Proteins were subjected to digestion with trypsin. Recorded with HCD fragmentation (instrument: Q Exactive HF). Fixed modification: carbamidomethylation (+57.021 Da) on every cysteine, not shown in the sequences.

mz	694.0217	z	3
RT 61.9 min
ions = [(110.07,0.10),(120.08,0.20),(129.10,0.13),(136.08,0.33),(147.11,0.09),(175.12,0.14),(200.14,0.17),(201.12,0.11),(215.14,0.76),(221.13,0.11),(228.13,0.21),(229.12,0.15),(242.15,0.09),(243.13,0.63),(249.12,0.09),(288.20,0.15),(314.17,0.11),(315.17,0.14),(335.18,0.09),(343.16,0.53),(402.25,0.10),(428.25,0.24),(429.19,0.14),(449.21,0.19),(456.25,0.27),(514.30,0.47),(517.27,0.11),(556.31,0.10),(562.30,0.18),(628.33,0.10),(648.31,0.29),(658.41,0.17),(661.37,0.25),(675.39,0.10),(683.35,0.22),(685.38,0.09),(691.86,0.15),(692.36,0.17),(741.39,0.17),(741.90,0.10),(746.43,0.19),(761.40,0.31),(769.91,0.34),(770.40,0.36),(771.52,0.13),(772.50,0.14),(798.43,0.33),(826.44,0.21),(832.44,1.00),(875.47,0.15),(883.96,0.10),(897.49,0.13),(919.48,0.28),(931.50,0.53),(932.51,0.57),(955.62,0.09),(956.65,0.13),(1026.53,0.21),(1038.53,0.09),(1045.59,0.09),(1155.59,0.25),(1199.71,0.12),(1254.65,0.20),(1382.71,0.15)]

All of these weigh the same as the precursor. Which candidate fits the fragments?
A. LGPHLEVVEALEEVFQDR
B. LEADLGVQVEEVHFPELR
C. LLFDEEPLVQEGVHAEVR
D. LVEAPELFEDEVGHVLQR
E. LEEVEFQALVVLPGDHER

Choose B, LEADLGVQVEEVHFPELR.

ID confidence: very likely, 90%
Ion assignments: 110.07 (imm H); 120.08 (imm F); 175.12 (y1+); 200.14 (VQ-CO internal); 215.14 (a2+); 228.13 (VQ internal); 243.13 (b2+); 288.20 (y2+); 314.17 (b3+); 429.19 (b4+); 514.30 (y4+); 661.37 (y5+); 683.35 (y11-NH3++); 691.86 (y11++); 692.36 (y11++ 13C); 741.39 (y12++); 761.40 (y13-NH3++); 769.91 (y13++); 770.40 (y13++ 13C); 798.43 (y6+); 826.44 (b8+); 832.44 (b15++); 883.96 (y15++); 897.49 (y7+); 919.48 (y16++); 1026.53 (y8+); 1155.59 (y9+); 1254.65 (y10+); 1382.71 (y11+)
Likely also present: LDNLVAIMDINR (2+), giving 229.12 (b2+); 343.16 (b3+); 402.25 (y3+); 456.25 (b4+); 517.27 (y4+); 648.31 (y5+); 931.50 (y8+)